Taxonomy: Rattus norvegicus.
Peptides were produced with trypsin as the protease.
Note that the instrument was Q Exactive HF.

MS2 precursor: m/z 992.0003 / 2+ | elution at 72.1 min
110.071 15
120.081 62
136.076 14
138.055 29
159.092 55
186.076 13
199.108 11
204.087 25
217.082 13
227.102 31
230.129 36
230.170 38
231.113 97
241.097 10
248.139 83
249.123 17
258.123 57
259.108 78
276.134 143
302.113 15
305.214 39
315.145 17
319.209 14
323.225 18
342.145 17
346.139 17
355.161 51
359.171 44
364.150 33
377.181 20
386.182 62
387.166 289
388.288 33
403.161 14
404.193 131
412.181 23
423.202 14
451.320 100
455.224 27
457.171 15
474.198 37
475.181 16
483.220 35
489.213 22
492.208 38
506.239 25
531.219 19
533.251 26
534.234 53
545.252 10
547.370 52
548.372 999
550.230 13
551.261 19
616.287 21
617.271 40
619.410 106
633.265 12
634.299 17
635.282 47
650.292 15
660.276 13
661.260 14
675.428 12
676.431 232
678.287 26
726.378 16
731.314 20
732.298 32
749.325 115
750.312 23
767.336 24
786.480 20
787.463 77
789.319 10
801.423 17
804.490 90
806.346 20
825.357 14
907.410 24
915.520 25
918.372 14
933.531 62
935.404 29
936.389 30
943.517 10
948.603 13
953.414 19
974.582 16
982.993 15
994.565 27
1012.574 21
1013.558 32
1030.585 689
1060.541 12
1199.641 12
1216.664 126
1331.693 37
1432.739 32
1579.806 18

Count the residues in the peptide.
Residues: 14.

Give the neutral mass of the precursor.
1981.986 Da, where the mass equals 2 times (m/z − 1.00728).

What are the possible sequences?
1. QFQFTDWPEQGAPK[TMTpro], almost certain, 99%

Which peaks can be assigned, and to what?
immonium F at 120.081, immonium W at 159.092, internal PE-28 at 199.108, internal TD at 217.082, internal PE at 227.102, internal FT-18 at 231.113, a2 at 248.139, internal FT at 249.123, b2-18 at 258.123, b2-17 at 259.108, b2 at 276.134, internal DW at 302.113, tag ion at 305.214, internal FTD-18 at 346.139, internal PEQ at 355.161, internal QFT-18 at 359.171, internal FTD at 364.150, internal QFT at 377.181, b3-18 at 386.182, b3-17 at 387.166, internal TDW at 403.161, b3 at 404.193, internal PEQG at 412.181, internal FQF at 423.202, y1 at 451.320, internal PEQGA at 483.220, internal QFTD at 492.208, b4-18 at 533.251, b4-17 at 534.234, y2 at 548.372, internal FTDW at 550.230, b4 at 551.261, y3 at 619.410, b5-18 at 634.299, b5-17 at 635.282, y4 at 676.431, b6-18 at 749.325, b6-17 at 750.312, b6 at 767.336, y5-17 at 787.463, y5 at 804.490, y6-18 at 915.520, y6 at 933.531, b7-18 at 935.404, b7-17 at 936.389, b7 at 953.414, precursor-18(2+) at 982.993, y7-18 at 1012.574, y7-17 at 1013.558, y7 at 1030.585, y8-17 at 1199.641, y8 at 1216.664, y9 at 1331.693, y10 at 1432.739, y11 at 1579.806

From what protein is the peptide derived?
Receptor-type tyrosine-protein phosphatase S (Ptprs, Q64605), residues 1797 to 1810 (other genes whose proteins hold it: 1).

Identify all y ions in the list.
y1, y2, y3, y4, y5, y6, y7, y8, y9, y10 and y11.